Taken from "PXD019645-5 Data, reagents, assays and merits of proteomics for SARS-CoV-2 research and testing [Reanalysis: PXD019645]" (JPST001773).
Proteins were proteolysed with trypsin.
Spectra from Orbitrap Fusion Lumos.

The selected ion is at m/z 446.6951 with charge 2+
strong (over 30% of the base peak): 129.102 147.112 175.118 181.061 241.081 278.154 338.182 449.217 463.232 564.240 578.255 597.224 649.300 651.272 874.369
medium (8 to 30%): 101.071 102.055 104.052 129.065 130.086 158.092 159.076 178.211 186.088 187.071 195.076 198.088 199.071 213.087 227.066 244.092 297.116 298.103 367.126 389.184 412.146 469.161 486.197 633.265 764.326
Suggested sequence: QDADGQMK (firm)
PTMs: none | Molecular formula: C34H57N11O15S | Monoisotopic mass: 891.3756 Da | Precursor error: +0.0 ppm | Backbone bonds with an ion: 6 of 7
Ions assigned:
m/z 147.112: y1 +K
m/z 278.154: y2 +M
m/z 463.232: y4 +GQ
m/z 578.255: y5 +D
m/z 649.300: y6 +A
m/z 764.326: y7 +D
m/z 244.092: b2 +QD
m/z 129.102: y1-H2O
m/z 130.086: y1-NH3
m/z 389.184: y3-NH3
m/z 227.066: b2-NH3
m/z 297.116: b3-H2O
m/z 298.103: b3-NH3
m/z 412.146: b4-H2O
m/z 469.161: b5-H2O
m/z 597.224: b6-H2O
m/z 101.071: a1
m/z 158.092: internal-GQ-CO
m/z 159.076: internal-DA-CO
m/z 186.088: internal-GQ
m/z 187.071: internal-DA
m/z 104.052: imm. M